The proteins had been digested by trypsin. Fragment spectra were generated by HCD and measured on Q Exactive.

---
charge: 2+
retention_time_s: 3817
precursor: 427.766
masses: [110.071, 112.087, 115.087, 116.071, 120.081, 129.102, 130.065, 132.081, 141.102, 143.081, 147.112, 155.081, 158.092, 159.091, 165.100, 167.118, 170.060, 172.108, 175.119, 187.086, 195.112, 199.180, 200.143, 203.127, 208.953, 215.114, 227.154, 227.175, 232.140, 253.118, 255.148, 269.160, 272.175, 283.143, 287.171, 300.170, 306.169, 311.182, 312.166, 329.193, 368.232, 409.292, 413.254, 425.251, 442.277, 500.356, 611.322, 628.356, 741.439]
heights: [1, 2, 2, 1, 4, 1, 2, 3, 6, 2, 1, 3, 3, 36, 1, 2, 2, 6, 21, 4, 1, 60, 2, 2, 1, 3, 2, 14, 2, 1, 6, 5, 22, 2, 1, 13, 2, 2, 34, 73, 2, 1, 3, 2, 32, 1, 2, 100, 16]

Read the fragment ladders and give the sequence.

The precursor ion at m/z 427.766 carries charge 2+, so its neutral mass is 853.517 Da.

y ladder, read from the C-terminal end, beginning with water plus a proton (19.018):
y1 175.119: +156.101 = R
y2 232.140: +57.021 = G
y3 329.193: +97.053 = P
y4 442.277: +113.084 = L/I
y5 628.356: +186.079 = W
y6 741.439: +113.083 = L/I
Gap between the last y ion and the whole peptide (MH+): 113.09 = L/I

From a start of one proton (1.007), the b ions read from the N-terminal end:
b2 227.175: +226.168 = maybe L/I + L/I
b3 413.254: +186.079 = W

For the matched peptide, ILWIPGR, the calculated mass is 853.517 Da. The steps do not tell L from I, so the letters chosen there are not shown by the ladders.

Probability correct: 0.99
Fragment assignments: immonium R-NH3 at 112.087, int. PG at 155.081, y1-NH3 at 158.092, immonium W at 159.091, y1 at 175.119, a2 at 199.180, y2-NH3 at 215.114, b2 at 227.175, y2 at 232.140, int. LW-CO at 272.175, int. LW at 300.170, y5-NH3^2 at 306.169, y3-H2O at 311.182, y3-NH3 at 312.166, y3 at 329.193, b3 at 413.254, y4-NH3 at 425.251, y4 at 442.277, y5 at 628.356, y6 at 741.439